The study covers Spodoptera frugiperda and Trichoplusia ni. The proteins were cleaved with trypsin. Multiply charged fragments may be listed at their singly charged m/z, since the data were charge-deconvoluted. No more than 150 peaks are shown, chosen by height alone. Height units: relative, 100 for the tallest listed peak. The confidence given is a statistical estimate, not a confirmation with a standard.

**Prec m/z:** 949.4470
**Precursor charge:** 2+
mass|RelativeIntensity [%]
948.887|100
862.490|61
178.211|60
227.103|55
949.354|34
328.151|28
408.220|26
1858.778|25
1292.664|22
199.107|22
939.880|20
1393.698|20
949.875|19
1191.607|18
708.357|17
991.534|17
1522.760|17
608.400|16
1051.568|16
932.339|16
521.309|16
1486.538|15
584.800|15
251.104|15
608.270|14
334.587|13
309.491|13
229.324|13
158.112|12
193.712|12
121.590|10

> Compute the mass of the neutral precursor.
1896.879 Da, obtained as 2 × (m/z − 1.00728).

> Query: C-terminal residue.
Lysine (K).

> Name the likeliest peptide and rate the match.
DYPETTAEEPLMLFNK (high, 99%)

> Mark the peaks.
y_3 408.220
y_4 521.309
y_7 862.490
y_8 991.534
y_10 1191.607
y_11 1292.664
y_12 1393.698
y_13 1522.760
a_2 251.104
internal PET 328.151

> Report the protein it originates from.
Serine/threonine-protein kinase TBK1 (LOC113505335, A0A7E5WSL2, Trichoplusia ni), residues 373 to 388.

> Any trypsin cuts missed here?
No missed sites.

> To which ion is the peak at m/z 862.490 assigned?
The peak at m/z 862.490 is the ion y_7, which here means the last 7 residues (PLMLFNK), charge 1+.

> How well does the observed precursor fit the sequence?
With a calculated m/z of 949.4480, the error comes to -1.1 ppm.